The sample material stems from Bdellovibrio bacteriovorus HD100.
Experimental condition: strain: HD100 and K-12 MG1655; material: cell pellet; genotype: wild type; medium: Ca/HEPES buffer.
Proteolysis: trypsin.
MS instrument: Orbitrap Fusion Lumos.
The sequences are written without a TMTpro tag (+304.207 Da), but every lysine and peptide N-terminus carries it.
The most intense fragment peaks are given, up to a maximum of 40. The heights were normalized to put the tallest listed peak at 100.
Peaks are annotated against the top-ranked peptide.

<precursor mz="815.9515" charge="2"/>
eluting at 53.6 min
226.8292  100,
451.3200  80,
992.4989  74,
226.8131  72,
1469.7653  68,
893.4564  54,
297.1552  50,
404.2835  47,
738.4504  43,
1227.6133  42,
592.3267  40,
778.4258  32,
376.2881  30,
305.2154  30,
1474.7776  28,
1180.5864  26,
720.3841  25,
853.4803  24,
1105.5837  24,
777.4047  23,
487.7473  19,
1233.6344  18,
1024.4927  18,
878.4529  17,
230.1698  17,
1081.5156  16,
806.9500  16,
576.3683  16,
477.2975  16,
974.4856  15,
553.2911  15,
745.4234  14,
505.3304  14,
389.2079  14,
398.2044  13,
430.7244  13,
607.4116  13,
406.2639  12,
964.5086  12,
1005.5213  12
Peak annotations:
tag ion 305.2154
a1 376.2881
b1 404.2835
y1 451.3200
b2 505.3304
b3 576.3683
y3 607.4116
y4 738.4504
b5 778.4258
precursor-H2O 2+ 806.9500
y5 853.4803
b6 893.4564
b7 1024.4927
b8 1081.5156
b9 1180.5864
y9 1227.6133
Peptide: VTASDDMGVK
Conf.: 99%
Alternatives: nothing close
PTMs: only the fixed ones
Molecular formula: C57[13C]14H121N13[15N]4O23S
Mass error: -0.5 ppm
Backbone bonds with an ion: 8 of 9
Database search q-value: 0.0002
Organism: Bdellovibrio bacteriovorus
Neutral mass: 1629.888 Da
Residues the ladder does not order: S4-D5